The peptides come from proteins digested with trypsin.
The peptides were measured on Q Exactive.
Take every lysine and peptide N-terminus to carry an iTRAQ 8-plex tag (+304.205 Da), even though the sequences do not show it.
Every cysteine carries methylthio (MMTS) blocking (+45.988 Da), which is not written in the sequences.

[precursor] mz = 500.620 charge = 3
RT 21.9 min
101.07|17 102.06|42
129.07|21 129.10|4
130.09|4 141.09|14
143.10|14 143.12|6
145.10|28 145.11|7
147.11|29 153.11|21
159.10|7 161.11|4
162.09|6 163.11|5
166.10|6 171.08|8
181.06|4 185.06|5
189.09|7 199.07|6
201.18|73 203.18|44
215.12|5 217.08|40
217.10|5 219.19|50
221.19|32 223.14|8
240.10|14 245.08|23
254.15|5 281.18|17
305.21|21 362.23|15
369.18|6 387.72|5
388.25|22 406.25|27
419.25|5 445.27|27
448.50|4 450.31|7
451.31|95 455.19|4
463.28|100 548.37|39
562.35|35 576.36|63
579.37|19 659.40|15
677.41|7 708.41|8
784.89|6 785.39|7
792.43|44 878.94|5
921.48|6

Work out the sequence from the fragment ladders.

Taking the precursor at m/z 500.620 with its charge of 3+, we get a neutral mass of 1498.838 Da.

y series, read from the C-terminus, beginning at water plus a proton (19.018):
y1 451.31: +432.29 = K(+304.21)
y2 579.37: +128.06 = Q
y3 708.41: +129.04 = E
Between the last y ion and the whole peptide (MH+): 791.44 = a gap, not read here

Series: b; read from: N-terminus; start: a proton (1.007):
b1 406.25: +405.24 = T with the terminal +304.21
b2 463.28: +57.03 = G
b3 576.36: +113.08 = L/I
b4 677.41: +101.05 = T
b5 792.43: +115.02 = D
b6 921.48: +129.05 = E
Beyond the last b ion, up to the whole peptide (MH+, less water): 560.35 = possibly K(+304.21) + Q (order not shown)

Matched to TGLTDEQK, 1498.845 Da calc. The mass differences alone cannot distinguish L from I.

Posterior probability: 99%
What each peak is: 101.07 Q immonium; 102.06 E immonium; 189.09 internal TD-CO; 199.07 internal TD-H2O; 217.08 internal TD; 245.08 internal DE; 305.21 intact tag; 406.25 b1; 445.27 b2-H2O; 451.31 y1; 463.28 b2; 548.37 a3; 562.35 y2-NH3; 576.36 b3; 579.37 y2; 659.40 b4-H2O; 677.41 b4; 708.41 y3; 792.43 b5; 921.48 b6